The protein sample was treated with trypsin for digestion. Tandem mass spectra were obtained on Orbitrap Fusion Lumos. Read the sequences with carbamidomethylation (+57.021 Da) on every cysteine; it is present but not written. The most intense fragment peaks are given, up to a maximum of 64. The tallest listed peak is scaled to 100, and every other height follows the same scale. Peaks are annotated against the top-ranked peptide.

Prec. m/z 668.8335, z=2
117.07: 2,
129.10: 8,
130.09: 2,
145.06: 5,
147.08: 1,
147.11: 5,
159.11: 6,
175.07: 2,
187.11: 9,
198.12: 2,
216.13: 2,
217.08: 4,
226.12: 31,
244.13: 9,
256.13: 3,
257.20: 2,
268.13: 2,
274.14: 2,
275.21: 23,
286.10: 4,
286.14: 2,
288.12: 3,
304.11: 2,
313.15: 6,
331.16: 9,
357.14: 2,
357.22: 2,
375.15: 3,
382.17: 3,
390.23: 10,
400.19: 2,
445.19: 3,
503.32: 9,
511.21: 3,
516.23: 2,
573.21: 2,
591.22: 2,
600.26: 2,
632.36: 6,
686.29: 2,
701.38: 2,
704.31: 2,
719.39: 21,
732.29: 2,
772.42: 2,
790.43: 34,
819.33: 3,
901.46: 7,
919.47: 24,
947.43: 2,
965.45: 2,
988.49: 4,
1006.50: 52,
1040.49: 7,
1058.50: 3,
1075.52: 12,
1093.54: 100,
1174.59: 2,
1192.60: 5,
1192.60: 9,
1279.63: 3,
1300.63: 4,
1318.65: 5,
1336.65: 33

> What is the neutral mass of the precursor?
Using (m/z − 1.00728) × 2, the mass is 1335.652 Da.

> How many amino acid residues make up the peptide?
13 residues long.

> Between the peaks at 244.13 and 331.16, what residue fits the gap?
The residue mass of serine (S) is 87.03, which matches the gap of 87.03.

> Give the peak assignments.
147.11: y1
275.21: y2
390.23: y3
503.32: y4
632.36: y5
719.39: y6
790.43: y7
919.47: y8
1006.50: y9
1093.54: y10
1192.60: y11
1279.63: y12
145.06: b2
244.13: b3
331.16: b4
947.43: b10
129.10: y1-H2O
130.09: y1-NH3
257.20: y2-H2O
701.38: y6-H2O
772.42: y7-H2O
901.46: y8-H2O
988.49: y9-H2O
1075.52: y10-H2O
1174.59: y11-H2O
226.12: b3-H2O
313.15: b4-H2O
400.19: b5-H2O
600.26: b7-H2O
117.07: a2
216.13: a3
1336.65: precursor
147.08: SS-CO internal
159.11: SV-CO internal
175.07: SS internal
187.11: SV internal
217.08: SE internal
256.13: SVS-H2O internal
274.14: SVS internal
286.10: SSE-H2O internal
288.12: SEA internal
304.11: SSE internal
357.22: LDK internal
375.15: SSEA internal
445.19: SELD internal

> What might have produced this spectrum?
  GSVSSEASELDKK, probability 99%

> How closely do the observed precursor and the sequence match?
Error +0.5 ppm vs. calculated m/z 668.8332.

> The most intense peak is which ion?
That's y10 at m/z 1093.54, in other words the last 10 residues (SSEASELDKK), charge 1+.

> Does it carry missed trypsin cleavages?
The sequence shows 1: after K12.